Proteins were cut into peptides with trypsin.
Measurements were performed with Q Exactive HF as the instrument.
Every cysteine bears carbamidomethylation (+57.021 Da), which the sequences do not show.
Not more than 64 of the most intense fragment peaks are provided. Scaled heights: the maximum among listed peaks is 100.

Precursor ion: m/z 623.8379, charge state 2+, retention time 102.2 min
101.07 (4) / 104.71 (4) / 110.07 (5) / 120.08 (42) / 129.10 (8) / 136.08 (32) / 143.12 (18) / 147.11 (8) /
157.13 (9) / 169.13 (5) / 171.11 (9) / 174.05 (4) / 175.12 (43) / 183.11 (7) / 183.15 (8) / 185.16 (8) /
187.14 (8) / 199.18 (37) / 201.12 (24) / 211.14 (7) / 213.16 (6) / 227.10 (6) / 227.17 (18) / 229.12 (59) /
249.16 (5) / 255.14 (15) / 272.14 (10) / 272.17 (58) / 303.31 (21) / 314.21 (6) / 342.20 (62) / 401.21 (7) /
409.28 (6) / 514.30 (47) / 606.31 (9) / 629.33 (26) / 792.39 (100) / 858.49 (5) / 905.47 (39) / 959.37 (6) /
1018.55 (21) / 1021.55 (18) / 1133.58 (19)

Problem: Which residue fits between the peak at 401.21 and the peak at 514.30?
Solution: Difference 113.09, in line with leucine or isoleucine (L/I) (residue mass 113.08).

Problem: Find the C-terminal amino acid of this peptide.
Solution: R (arginine).

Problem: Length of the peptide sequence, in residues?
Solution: Number of residues: 10.

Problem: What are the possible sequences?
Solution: IDLLYDIEPR, probability 99%

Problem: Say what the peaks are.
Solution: 175.12 y1, 272.17 y2, 401.21 y3, 514.30 y4, 629.33 y5, 792.39 y6, 905.47 y7, 1018.55 y8, 1133.58 y9, 229.12 b2, 342.20 b3, 255.14 y2-NH3, 201.12 a2, 314.21 a3, 199.18 int. LL-CO, 227.10 int. EP, 227.17 int. LL, 136.08 Imm-Y

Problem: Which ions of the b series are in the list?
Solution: b2 and b3.